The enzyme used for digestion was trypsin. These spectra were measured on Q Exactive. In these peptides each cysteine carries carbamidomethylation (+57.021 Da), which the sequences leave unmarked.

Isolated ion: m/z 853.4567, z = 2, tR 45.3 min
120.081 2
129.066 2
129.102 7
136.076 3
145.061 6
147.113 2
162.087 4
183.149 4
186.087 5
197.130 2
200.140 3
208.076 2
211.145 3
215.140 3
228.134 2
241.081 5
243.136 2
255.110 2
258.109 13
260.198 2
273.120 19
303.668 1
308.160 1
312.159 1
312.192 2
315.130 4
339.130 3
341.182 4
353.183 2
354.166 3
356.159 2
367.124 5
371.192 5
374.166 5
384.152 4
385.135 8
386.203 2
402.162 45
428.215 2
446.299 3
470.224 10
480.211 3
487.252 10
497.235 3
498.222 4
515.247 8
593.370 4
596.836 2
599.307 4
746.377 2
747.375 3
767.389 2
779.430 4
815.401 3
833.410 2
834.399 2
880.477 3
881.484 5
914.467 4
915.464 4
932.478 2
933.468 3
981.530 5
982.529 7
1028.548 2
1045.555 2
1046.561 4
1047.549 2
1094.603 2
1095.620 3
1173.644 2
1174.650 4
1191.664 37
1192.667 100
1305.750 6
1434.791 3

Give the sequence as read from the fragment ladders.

The precursor's neutral mass is 1704.899 Da, given m/z 853.4567 and charge 2+.

y series, C-terminal residue first, counted from water plus a proton (19.018):
y1 147.113: +128.095 = K
y2 260.198: +113.085 = L/I
y4 446.299: +186.101 = a gap that could be S + V
y5 593.370: +147.071 = F
y ion 779.430: +186.060 = a gap that could be W, or A + D, or E + G
y ion 880.477: +101.047 = T
y ion 981.530: +101.053 = T
y ion 1094.603: +113.073 = L/I
y ion 1191.664: +97.061 = P
Remaining mass between the last y ion and MH+: 514.24 = a stretch of undetermined residues

Series: b; read from: N-terminus; start: a proton (1.007):
b2 145.061: +144.054 = a gap that could be G + S
b3 273.120: +128.059 = Q
b4 402.162: +129.042 = E
b5 515.247: +113.085 = L/I

These singly charged ions give only part of the sequence: {144.054}QELPLTT{186.060}F{186.101}LK. Mass does not tell L from I, so L stands for either.

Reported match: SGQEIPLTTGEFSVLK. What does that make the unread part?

144.054 = SG (calculated 144.053)
186.060 = GE (calculated 186.064)
186.101 = SV (calculated 186.100)
Peptide mass: 1704.893 Da (calculated).

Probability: 99%
Assignments: {"immonium F": 120.08, "y1-H2O": 129.10, "b2": 145.06, "y1": 147.11, "b3-H2O": 255.11, "y2": 260.20, "b3": 273.12, "internal PLT": 312.19, "internal GQE": 315.13, "internal QEI-H2O": 353.18, "internal QEI": 371.19, "a4": 374.17, "b4-H2O": 384.15, "b4-NH3": 385.14, "b4": 402.16, "internal GQEI": 428.22, "y4": 446.30, "a5": 487.25, "b5-H2O": 497.24, "b5-NH3": 498.22, "b5": 515.25, "y5": 593.37, "internal PLTTGE": 599.31, "y7": 779.43, "y8": 880.48, "y9": 981.53, "y10": 1094.60, "y11-H2O": 1173.64, "y11": 1191.66}